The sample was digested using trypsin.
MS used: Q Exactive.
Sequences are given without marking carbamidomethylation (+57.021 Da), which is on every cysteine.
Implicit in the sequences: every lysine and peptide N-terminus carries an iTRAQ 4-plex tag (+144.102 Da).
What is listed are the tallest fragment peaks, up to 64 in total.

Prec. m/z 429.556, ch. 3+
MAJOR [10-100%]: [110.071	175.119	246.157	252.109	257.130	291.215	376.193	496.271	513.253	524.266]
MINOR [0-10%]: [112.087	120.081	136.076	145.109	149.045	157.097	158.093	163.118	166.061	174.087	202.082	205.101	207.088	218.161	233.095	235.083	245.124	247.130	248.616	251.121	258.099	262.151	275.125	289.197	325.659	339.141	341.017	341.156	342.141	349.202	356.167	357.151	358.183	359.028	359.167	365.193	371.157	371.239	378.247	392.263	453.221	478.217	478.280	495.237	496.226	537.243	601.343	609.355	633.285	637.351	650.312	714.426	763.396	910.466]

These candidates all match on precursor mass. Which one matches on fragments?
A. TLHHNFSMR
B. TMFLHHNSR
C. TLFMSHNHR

TMFLHHNSR, option B.

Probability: 99%
What each peak is:
mz,ion
110.071,H immonium
112.087,R-NH3 immonium
120.081,F immonium
145.109,cleaved tag
158.093,y1-NH3
174.087,internal-NS-CO
175.119,y1
202.082,internal-NS
218.161,a1
245.124,y2-NH3
246.157,b1
247.130,internal-HH-CO
248.616,y4-NH3 2+
252.109,internal-HN
257.130,y4 2+
262.151,y2
275.125,internal-HH
325.659,y5 2+
339.141,internal-HNS
349.202,a2
358.183,y3-H2O
359.167,y3-NH3
376.193,y3
495.237,y4-H2O
496.226,y4-NH3
496.271,a3
513.253,y4
524.266,b3
609.355,a4
633.285,y5-NH3
637.351,b4
650.312,y5
763.396,y6
910.466,y7